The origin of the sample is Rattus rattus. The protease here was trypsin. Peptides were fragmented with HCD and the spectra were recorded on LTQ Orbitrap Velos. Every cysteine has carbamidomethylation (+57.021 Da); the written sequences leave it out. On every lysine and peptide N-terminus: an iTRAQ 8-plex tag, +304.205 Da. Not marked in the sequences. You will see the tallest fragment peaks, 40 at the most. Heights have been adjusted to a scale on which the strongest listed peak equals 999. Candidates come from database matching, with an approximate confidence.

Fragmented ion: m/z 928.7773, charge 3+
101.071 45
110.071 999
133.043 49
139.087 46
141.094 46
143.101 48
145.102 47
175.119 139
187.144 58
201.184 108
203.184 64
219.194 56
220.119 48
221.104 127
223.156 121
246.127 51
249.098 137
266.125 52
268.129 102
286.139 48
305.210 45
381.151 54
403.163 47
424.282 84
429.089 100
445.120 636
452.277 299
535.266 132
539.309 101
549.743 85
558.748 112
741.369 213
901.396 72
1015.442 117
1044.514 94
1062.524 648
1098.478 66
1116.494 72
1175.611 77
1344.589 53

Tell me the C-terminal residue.
Arginine (R).

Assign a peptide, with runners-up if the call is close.
FSSDCNTIDQHIPSTLECLSR
ID confidence: firm

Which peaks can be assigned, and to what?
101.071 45 imm(Q)
110.071 999 imm(H)
133.043 49 imm(C(cam))
139.087 46 ?
141.094 46 ?
143.101 48 ?
145.102 47 ?
175.119 139 y(1)
187.144 58 ?
201.184 108 ?
203.184 64 ?
219.194 56 ?
220.119 48 ?
221.104 127 ?
223.156 121 ?
246.127 51 ?
249.098 137 ?
266.125 52 internal QH
268.129 102 y(4)++
286.139 48 internal PST
305.210 45 tag ion
381.151 54 internal DQH
403.163 47 internal LEC
424.282 84 a(1)
429.089 100 ?
445.120 636 ?
452.277 299 b(1)
535.266 132 y(4)
539.309 101 b(2)
549.743 85 ?
558.748 112 ?
741.369 213 b(4)
901.396 72 b(5)
1015.442 117 b(6)
1044.514 94 y(9)-H2O
1062.524 648 y(9)
1098.478 66 b(7)-H2O
1116.494 72 b(7)
1175.611 77 y(10)
1344.589 53 b(9)